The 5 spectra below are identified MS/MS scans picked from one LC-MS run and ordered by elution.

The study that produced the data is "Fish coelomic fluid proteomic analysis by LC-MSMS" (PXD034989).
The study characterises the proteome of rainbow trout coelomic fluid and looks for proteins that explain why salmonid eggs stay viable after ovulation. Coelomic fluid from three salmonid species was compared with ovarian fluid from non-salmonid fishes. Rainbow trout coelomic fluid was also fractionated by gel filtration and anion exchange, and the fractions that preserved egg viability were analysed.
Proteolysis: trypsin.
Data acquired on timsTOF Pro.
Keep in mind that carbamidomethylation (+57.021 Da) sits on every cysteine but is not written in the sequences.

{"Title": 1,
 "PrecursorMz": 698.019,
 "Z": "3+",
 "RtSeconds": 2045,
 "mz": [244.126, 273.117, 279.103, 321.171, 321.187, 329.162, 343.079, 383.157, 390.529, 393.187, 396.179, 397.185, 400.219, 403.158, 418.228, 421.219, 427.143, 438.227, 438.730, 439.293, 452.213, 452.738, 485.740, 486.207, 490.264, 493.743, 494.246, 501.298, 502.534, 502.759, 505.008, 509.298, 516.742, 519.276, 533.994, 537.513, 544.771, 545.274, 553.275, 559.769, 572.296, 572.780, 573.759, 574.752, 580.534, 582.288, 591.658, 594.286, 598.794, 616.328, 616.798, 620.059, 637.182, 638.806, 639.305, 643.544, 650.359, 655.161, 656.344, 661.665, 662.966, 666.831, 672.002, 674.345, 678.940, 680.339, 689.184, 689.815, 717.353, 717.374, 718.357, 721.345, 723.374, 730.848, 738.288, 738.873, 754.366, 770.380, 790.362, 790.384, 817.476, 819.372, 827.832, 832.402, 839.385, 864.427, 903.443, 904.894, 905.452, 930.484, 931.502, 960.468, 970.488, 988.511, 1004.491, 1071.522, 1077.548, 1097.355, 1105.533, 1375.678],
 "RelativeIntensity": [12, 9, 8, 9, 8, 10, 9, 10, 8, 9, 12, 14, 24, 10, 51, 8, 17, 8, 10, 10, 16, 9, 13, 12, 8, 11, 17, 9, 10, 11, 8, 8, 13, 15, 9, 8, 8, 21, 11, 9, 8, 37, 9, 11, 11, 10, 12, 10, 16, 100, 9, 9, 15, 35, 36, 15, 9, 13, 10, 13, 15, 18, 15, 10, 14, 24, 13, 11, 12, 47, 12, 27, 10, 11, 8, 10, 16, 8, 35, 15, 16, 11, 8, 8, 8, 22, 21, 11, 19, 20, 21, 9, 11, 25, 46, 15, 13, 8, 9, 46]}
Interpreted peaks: y(3) at 321.171, y(4) at 418.228, y(5) at 519.276, y(6) at 616.328, y(7) at 717.374, y(9) at 930.484, b(4) at 501.298, b(6) at 790.362, b(7) at 903.443, b(8) at 1004.491, b(8) 2+ at 502.759, b(9) at 1105.533, b(9) 2+ at 553.275, b(11) 2+ at 638.806, b(12) at 1375.678, b(13) 2+ at 738.873, y(4)-H2O at 400.219, y(10)-NH3 at 970.488, y(10)-NH3 2+ at 485.740, y(11)-NH3 at 1071.522, b(8)-H2O 2+ at 493.743, b(10)-H2O 2+ at 572.780, a(9) at 1077.548, internal TGN at 273.117, b(11) 2+ 13C at 639.305
Rank 1: LHLHCEITTGNVTPTPSSK
Match confidence: confident
Chemical formula: C89H146N26O30S
Matched intensity: 42%
Bonds covered: 12 of 18
Measured neutral mass: 2091.035 Da
Order taken from the database: L1-H4, C5-E6, S17-K19

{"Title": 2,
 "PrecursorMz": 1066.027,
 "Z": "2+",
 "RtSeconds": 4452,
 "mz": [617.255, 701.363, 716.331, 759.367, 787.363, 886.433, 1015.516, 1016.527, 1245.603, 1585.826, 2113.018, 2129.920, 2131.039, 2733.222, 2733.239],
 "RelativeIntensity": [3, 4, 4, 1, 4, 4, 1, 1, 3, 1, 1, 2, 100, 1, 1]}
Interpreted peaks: y(5) at 701.363, y(8) at 1015.516, y(10) at 1245.603, y(14) at 1585.826, b(6) at 617.255, b(7) at 716.331, b(8) at 787.363, b(9) at 886.433, a(8) at 759.367, prec at 2131.039, y(8) 13C at 1016.527
Rank 1: GLEMDAVAVTEEGKPYFFK
Match confidence: fairly confident
Chemical formula: C98H147N21O30S
Matched intensity: 96%
Bonds covered: 7 of 18
Protein: Hemopexin (hpxa, A0A673WES4)
Protein positions: 44-62
Measured neutral mass: 2130.039 Da
Order taken from the database: G1-D5, T10-E11, E12-K14, P15-K19

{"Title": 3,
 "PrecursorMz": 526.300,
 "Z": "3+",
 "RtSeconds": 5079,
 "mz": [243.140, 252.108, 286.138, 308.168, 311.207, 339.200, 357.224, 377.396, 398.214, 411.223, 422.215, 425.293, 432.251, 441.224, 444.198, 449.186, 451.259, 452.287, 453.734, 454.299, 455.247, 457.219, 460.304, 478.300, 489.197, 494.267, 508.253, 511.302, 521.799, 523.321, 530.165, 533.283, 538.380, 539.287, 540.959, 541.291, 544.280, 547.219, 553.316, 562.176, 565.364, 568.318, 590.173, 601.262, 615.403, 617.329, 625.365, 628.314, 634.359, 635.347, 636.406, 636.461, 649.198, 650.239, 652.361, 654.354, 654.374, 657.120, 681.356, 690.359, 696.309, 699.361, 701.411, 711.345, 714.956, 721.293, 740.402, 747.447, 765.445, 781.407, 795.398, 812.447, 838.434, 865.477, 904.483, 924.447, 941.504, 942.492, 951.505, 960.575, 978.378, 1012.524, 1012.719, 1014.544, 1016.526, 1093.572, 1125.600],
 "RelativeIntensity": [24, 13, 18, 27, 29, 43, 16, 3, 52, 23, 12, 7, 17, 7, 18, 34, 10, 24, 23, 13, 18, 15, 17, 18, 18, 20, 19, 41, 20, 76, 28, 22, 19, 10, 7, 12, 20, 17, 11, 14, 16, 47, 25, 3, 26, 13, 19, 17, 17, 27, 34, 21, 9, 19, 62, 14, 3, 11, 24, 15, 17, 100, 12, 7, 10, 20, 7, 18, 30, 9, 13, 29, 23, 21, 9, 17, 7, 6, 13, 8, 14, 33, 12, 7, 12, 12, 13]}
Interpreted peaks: y(3) at 398.214, y(4) at 511.302, y(5) at 568.318, y(6) at 699.361, y(7) at 812.447, y(8) at 941.504, y(9) at 1012.524, y(10) at 1125.600, b(3) at 339.200, b(4) at 452.287, b(5) at 565.364, b(6) at 636.406, b(7) at 765.445, y(4)-NH3 at 494.267, y(8)-NH3 at 924.447, b(7)-H2O at 747.447, a(3) at 311.207, internal GLHN at 422.215, internal PQLIA at 523.321, internal PQLIAE at 652.361
Rank 1: IPQLIAEIMGLHNK
Match confidence: confident
Chemical formula: C71H121N19O19S
Matched intensity: 40%
Bonds covered: 9 of 13
Measured neutral mass: 1575.878 Da
Order taken from the database: I1-Q3, H12-K14

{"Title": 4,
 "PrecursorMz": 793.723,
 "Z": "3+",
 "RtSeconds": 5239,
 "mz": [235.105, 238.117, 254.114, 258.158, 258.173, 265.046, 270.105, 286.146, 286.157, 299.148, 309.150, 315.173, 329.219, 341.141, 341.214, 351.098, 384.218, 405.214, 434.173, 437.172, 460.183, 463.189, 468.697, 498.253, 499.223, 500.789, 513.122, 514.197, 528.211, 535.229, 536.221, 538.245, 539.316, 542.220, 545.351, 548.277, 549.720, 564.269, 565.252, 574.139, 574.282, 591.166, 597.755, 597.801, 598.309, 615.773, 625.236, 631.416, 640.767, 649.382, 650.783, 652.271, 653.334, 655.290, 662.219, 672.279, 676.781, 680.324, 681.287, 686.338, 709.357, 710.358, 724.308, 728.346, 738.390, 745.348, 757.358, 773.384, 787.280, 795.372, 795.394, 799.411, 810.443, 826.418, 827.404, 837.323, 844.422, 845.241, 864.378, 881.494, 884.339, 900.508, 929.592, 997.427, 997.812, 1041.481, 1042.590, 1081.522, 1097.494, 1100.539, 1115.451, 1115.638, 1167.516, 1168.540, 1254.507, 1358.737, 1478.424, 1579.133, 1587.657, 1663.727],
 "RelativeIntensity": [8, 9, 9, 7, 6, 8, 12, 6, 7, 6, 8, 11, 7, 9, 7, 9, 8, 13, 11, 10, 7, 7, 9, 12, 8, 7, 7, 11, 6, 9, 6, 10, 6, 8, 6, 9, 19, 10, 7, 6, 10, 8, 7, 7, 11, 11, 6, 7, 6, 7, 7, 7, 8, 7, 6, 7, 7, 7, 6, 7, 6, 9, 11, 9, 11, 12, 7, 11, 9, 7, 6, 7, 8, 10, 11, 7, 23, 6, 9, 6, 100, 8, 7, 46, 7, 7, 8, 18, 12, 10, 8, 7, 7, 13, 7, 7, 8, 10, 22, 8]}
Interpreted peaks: y(4) at 538.245, y(6) at 724.308, y(7) at 884.339, y(8) at 997.427, y(8) 2+ at 499.223, y(10) at 1167.516, b(2) at 286.157, b(7) at 773.384, b(8) at 844.422, y(3)-H2O at 405.214, y(15)-NH3 2+ at 795.372, b(8)-H2O at 826.418, b(11)-H2O at 1081.522, a(2) at 258.158, internal LCGE at 460.183, internal PASLAV at 539.316
Rank 1: WVSVTEAAPASLAVLCGEDEFK
Match confidence: fairly confident
Chemical formula: C106H163N25O35S
Matched intensity: 29%
Bonds covered: 8 of 21
Measured neutral mass: 2378.147 Da
Order taken from the database: W1-V2, S3-A7, P9-L12, A13-V14, G17-E18, D19-K22

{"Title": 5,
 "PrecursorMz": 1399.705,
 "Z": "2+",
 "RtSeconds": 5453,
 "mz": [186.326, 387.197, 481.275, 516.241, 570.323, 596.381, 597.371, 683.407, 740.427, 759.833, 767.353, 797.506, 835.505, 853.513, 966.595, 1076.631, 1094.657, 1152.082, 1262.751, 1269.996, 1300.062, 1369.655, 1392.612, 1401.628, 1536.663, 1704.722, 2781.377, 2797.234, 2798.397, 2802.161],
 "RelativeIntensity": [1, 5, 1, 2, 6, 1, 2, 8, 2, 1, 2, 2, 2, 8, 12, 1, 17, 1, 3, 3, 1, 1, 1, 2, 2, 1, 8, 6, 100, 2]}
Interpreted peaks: y(3) at 387.197, y(4) at 516.241, y(12) at 1536.663, b(6) at 570.323, b(7) at 683.407, b(8) at 740.427, b(9) at 853.513, b(10) at 966.595, b(11) at 1094.657, b(13) at 1262.751, y(12)-H2O 2+ at 759.833, b(5)-H2O at 481.275, b(9)-H2O at 835.505, prec at 2798.397
Rank 1: AVQTVAIGLLQPAPATFYDYYEPDR
Match confidence: fairly confident
Chemical formula: C130H192N30O39
Matched intensity: 83%
Bonds covered: 9 of 24
Measured neutral mass: 2797.395 Da
Order taken from the database: A1-A6, P12-A13, P14-Y21, P23-R25